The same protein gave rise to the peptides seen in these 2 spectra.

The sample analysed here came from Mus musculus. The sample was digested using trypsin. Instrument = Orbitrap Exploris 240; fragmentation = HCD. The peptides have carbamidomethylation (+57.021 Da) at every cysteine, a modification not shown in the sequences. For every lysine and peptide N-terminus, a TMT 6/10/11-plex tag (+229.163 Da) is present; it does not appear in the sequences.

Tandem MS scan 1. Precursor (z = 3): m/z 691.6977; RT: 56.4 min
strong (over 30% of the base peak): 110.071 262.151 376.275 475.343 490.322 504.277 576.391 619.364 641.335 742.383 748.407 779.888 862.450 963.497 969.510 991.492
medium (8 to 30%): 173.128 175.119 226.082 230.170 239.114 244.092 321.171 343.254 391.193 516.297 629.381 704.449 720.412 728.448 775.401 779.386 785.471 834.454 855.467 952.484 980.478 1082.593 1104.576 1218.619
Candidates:
1. LFEENEINLTHIESR [near certain, 99%]
Peak assignments: b6 (991.492) | b5 (862.450) | b4 (748.407) | y8 (969.510) | imm(H) (110.071) | y6 (742.383) | b3 (619.364) | y5 (641.335) | y2 (262.151) | a6 (963.497) | b2 (490.322) | y4 (504.277) | y7 (855.467) | intact tag (230.170) | b1 (343.254) | y5^2+ (321.171) | y3 (391.193) | y1 (175.119) | y9 (1082.593) | b7 (1104.576) | b8 (1218.619) | TH internal (239.114) | y8-NH3 (952.484) | a5 (834.454) | EN internal (244.092) | EN-H2O internal (226.082) | a4 (720.412)

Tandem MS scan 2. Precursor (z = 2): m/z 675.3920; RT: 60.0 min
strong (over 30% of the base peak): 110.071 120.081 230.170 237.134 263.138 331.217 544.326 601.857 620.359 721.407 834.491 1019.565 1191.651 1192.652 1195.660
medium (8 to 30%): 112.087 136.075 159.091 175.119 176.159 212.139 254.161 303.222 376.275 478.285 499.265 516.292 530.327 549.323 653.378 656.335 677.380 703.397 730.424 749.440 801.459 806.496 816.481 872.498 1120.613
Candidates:
1. TFAATIPRPF [near certain, 99%]
Peak assignments: intact tag (230.170) | b5 (721.407) | y2 (263.138) | imm(F) (120.081) | y9 (1019.565) | b1 (331.217) | b4 (620.359) | b8^2+ (544.326) | b6 (834.491) | b3 (549.323) | b5-H2O (703.397) | b6-H2O (816.481) | y8 (872.498) | y4 (516.292) | y4-NH3 (499.265) | y7 (801.459) | b2 (478.285) | a1 (303.222) | PR internal (254.161) | imm(R-NH3) (112.087) | y6 (730.424) | a6 (806.496)

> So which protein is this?
Phenylalanine-4-hydroxylase (Pah, P16331).

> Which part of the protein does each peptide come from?
LFEENEINLTHIESR (54-68), TFAATIPRPF (401-410).

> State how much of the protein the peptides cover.
Of 453 residues, they cover 25 (6%).